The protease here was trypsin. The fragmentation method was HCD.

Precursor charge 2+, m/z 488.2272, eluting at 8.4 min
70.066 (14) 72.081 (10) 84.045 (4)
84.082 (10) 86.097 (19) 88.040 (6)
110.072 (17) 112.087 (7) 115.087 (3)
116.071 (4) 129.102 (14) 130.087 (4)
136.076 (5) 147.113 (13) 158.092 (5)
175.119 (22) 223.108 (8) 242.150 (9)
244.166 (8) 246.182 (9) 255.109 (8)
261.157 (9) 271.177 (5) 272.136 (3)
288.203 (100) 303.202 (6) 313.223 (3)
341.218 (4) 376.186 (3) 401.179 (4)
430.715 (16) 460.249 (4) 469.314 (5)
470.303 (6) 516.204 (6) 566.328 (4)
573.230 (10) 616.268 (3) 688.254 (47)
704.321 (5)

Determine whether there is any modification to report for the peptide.
Negative.

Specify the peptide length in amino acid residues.
Its length is 8 residues.

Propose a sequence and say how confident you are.
DREDGDLR
Confidence: 99%
Next best: none

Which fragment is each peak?
84.05 (imm. E-H2O), 86.10 (imm. L/I), 88.04 (a1), 112.09 (imm. R-NH3), 158.09 (y1-NH3), 175.12 (y1), 255.11 (b2-NH3), 271.18 (y2-NH3), 272.14 (b2), 288.20 (y2), 401.18 (b3), 430.72 (y7++), 460.25 (y4), 516.20 (b4), 573.23 (b5), 688.25 (b6), 704.32 (y6)

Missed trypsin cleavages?
It contains 1, located after R2.

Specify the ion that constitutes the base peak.
mz=288.203; ion=y2; description=the last 2 residues (LR), charge 1+